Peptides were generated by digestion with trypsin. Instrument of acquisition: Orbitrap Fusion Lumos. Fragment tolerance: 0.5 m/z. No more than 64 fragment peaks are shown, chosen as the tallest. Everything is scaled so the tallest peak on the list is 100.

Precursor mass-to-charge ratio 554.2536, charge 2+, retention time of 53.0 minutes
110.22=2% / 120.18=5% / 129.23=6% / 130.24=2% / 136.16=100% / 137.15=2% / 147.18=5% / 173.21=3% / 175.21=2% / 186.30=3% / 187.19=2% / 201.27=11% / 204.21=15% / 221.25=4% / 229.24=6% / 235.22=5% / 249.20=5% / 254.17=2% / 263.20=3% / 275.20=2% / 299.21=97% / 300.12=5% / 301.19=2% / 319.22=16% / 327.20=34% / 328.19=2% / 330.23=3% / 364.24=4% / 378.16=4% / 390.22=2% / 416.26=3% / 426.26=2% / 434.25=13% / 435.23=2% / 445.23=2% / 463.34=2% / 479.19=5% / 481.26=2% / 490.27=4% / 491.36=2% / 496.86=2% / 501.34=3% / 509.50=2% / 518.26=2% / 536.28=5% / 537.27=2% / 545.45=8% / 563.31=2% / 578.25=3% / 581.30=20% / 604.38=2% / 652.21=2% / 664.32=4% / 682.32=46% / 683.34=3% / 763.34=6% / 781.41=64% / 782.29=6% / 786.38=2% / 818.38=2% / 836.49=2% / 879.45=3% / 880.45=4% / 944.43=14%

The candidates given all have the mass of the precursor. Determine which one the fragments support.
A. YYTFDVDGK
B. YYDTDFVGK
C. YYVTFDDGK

Final answer: C, YYVTFDDGK. For the b and y ions, the match counts are 6 for A, 5 for B and 10 for C.

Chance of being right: 0.99
Peak assignments: Imm-F (120.18); y1-18 (129.23); y1 (147.18); y2 (204.21); a2 (299.21); y3 (319.22); b2 (327.20); y4-18 (416.26); b3 (426.26); y4 (434.25); y4 13C (435.23); parent-18^2 (545.45); y5-18 (563.31); y5 (581.30); y6-18 (664.32); y6 (682.32); y6 13C (683.34); y7-18 (763.34); y7 (781.41); y7 13C (782.29); y8 (944.43)